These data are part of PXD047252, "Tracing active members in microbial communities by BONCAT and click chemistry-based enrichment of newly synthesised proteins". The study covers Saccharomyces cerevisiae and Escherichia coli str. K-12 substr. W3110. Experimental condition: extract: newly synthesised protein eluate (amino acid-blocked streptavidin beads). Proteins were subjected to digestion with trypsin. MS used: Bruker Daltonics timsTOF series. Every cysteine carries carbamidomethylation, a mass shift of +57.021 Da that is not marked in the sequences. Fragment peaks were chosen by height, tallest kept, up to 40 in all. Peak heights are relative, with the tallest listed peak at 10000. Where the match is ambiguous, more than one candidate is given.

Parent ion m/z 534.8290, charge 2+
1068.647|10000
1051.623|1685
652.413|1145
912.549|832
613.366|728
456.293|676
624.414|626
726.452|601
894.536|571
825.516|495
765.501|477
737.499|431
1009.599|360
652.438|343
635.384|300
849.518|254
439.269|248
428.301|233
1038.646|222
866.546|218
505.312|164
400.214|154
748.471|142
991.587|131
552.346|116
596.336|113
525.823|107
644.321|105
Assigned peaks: {"p+": 1068.647, "b_6+": 652.413, "y_8+": 912.549, "y_5+": 613.366, "b_4+": 456.293, "a_6+": 624.414, "y_6+": 726.452, "b_8+": 894.536, "y_7+": 825.516, "b_7+": 765.501, "a_7+": 737.499, "b_6-NH3+": 635.384, "b_4-NH3+": 439.269, "a_4+": 428.301, "a_8+": 866.546, "y_3-NH3+": 400.214, "b_7-NH3+": 748.471, "y_5-NH3+": 596.336, "p-H2O++": 525.823}
Putative peptide: RSVLPVIER - confident
Modified residues: none | Elemental formula: C47H85N15O13 | Monoisotopic mass: 1067.6451 Da | Error: -1.6 ppm | Matched intensity: 84% | Neutral mass: 1067.643 Da | Stretches of unproven order: P5-V6